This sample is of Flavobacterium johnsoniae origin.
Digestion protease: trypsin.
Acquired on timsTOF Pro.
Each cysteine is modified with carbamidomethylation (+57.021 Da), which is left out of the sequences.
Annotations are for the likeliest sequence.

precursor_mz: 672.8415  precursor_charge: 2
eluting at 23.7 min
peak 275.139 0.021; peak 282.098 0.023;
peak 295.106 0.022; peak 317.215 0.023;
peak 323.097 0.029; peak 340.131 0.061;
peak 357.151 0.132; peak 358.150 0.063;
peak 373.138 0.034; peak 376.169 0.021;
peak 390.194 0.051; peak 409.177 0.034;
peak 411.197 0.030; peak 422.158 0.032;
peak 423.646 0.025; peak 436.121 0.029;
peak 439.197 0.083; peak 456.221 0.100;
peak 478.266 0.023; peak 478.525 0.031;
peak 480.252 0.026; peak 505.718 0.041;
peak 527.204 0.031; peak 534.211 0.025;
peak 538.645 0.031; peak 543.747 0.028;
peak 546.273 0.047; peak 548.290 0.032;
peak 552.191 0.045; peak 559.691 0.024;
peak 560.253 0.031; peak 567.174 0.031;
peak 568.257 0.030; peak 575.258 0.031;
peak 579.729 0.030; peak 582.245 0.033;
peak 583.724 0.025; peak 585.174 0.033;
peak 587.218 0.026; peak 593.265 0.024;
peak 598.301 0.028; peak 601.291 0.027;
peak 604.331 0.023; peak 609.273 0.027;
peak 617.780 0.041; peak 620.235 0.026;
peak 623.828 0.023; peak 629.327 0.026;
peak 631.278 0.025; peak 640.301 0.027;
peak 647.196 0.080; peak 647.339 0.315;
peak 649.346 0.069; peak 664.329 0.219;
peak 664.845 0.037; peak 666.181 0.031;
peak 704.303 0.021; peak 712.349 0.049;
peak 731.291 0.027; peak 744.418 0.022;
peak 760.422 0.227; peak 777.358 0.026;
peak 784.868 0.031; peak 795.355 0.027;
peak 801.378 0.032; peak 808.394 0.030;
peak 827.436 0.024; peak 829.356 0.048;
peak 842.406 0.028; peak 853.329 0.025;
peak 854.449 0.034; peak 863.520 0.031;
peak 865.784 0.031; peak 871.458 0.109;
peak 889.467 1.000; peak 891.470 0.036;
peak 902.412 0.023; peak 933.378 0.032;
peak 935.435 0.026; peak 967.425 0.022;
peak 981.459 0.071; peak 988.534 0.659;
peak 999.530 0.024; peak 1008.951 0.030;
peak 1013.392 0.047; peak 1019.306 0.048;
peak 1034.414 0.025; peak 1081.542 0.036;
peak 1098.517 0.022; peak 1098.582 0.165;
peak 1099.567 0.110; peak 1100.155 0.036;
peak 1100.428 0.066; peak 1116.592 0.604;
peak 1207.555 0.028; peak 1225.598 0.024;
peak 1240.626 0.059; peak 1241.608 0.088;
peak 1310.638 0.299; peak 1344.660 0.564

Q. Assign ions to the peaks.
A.
317.215: y3
357.151: b3
439.197: b4-NH3
456.221: b4
629.327: y6-H2O
647.339: y6
664.329: p-NH3++
760.422: y7
871.458: y8-H2O
889.467: y8
988.534: y9
1098.582: y10-H2O
1099.567: y10-NH3
1116.592: y10

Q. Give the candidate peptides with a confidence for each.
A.
1. NNQVELTDNGIK	99%

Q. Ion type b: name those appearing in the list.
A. b3 and b4.

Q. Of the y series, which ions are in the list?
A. y3, y6, y7, y8, y9 and y10.

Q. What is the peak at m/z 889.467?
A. The peak at m/z 889.467 comes from y8, that is, the last 8 residues (ELTDNGIK), charge 1+.

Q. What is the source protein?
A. Protein translocase subunit SecA (secA, A0A1M5JL05), residues 425 to 436.